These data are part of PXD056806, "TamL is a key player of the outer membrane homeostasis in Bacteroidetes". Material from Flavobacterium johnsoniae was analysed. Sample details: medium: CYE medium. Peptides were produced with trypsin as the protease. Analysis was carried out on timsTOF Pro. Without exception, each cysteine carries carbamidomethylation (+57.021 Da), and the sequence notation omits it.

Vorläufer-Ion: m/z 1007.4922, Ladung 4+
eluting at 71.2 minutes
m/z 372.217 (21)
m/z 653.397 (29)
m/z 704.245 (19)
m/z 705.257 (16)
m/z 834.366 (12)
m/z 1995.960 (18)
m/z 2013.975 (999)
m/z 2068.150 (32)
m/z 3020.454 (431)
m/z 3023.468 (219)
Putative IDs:
* LNM[Oxidation]QPVGVIGELCISGESLSNGYLNNEELTNEKFIE (confidence 60%)
* none of these (confidence 40%)
Precursor neutral mass: 4025.940 Da
Explained peaks: b19+ 2013.98, b19-H2O+ 1995.96